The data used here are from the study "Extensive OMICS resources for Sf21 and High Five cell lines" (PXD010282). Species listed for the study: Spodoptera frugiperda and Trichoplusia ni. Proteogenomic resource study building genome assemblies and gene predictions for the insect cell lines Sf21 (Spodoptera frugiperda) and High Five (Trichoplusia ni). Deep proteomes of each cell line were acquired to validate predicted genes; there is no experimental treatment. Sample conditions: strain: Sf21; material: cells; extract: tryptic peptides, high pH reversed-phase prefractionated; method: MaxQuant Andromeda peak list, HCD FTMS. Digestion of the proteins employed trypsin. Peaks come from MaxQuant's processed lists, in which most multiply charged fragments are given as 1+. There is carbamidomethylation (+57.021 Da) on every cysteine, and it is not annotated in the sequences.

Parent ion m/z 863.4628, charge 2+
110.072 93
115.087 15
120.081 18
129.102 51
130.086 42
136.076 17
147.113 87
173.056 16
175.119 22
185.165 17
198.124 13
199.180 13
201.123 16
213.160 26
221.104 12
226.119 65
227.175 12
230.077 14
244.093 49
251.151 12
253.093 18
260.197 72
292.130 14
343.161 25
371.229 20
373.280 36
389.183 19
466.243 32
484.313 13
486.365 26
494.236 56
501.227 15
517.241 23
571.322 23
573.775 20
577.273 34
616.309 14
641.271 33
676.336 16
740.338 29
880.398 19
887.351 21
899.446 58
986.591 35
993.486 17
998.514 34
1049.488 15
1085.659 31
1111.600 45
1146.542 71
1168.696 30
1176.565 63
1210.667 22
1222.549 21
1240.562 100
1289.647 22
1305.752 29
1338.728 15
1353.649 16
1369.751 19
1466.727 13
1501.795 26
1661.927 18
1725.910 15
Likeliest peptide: DGALHM(ox)VGTLNDILIK
How sure: 0.99
PTMs: oxidation on M6
Elemental formula: C75H128N20O24S
Calculated monoisotopic mass: 1724.9131 Da
Precursor error: -1.2 ppm
Explained intensity: 62%
Cleavages seen: 10 of 15
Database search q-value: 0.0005
Peak assignments: imm(H) at 110.072, y1-H2O at 129.102, y1-NH3 at 130.086, y1 at 147.113, b2 at 173.056, IL-CO internal at 199.180, IL internal at 227.175, ND internal at 230.077, b3 at 244.093, LH internal at 251.151, y2 at 260.197, LND internal at 343.161, VGTL internal at 371.229, y3 at 373.280, a5 at 466.243, y4 at 486.365, b5 at 494.236, b6-CH4SO at 577.273, b6 at 641.271, b7 at 740.338, b9-H2O at 880.398, y9 at 986.591, b10-H2O at 993.486, y10 at 1085.659, y11-CH4SO at 1168.696, b12-CH4SO at 1176.565, b12-H2O at 1222.549, b12 at 1240.562, b13-CH4SO at 1289.647, y12-CH4SO at 1305.752, b13 at 1353.649, y12 at 1369.751, b14 at 1466.727, precursor at 1725.910